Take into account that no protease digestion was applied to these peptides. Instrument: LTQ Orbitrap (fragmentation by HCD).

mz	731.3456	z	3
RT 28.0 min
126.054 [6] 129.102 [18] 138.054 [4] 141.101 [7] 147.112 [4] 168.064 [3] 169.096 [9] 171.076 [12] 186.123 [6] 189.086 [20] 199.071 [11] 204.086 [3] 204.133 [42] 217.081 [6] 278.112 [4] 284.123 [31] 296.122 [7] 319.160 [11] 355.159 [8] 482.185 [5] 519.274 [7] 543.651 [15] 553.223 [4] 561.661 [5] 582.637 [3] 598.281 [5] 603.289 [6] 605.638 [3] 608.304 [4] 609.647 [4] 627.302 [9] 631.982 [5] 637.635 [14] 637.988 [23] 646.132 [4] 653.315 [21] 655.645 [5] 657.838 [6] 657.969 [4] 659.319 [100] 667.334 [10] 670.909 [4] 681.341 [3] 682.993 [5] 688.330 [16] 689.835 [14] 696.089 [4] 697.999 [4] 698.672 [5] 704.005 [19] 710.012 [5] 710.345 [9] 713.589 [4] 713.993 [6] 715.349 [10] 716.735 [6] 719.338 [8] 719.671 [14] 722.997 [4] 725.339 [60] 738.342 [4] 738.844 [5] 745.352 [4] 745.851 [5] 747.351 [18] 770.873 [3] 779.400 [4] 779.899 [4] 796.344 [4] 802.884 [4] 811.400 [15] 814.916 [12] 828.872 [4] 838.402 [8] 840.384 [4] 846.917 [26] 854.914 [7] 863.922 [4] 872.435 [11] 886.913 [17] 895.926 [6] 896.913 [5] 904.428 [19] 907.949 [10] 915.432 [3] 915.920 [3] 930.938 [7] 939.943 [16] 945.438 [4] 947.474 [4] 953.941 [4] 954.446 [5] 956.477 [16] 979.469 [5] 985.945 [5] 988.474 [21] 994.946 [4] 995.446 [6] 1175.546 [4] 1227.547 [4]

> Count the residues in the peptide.
The peptide is 21 residues long.

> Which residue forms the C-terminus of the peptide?
K (lysine).

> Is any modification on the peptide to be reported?
Yes, as follows: oxidation on M13.

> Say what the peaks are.
147.112 y1, 204.133 y2, 319.160 y3, 519.274 y5, 689.835 y13++, 747.351 y14++, 811.400 y15++, 846.917 y16++, 904.428 y17++, 939.943 y18++, 988.474 y19++, 659.319 y19+++, 688.330 y20+++, 217.081 b2, 1227.547 b12, 994.946 b19++, 129.102 y1-H2O, 186.123 y2-H2O, 657.838 y13-CH4SO++, 715.349 y14-CH4SO++, 738.342 y14-H2O++, 738.844 y14-NH3++, 779.400 y15-CH4SO++, 802.884 y15-NH3++, 814.916 y16-CH4SO++, 838.402 y16-NH3++, 872.435 y17-CH4SO++, 907.949 y18-CH4SO++, 930.938 y18-H2O++, 956.477 y19-CH4SO++, 979.469 y19-H2O++, 199.071 b2-H2O, 296.122 b3-H2O, 482.185 b5-H2O, 553.223 b6-H2O, 796.344 b8-H2O, 828.872 b16-NH3++, 985.945 b19-H2O++, 189.086 a2, 710.012 precursor-CH4SO+++, 725.339 precursor-H2O+++, 284.123 int PAD, 355.159 int PADA, 598.281 int PADAKD, 710.345 precursor-CH4SO+++ M+1, 779.899 y15-CH4SO++ M+1, 995.446 b19++ M+1

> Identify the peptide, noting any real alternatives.
ESPADAKDAARDM[Oxidation]NGKSLDGK - 99%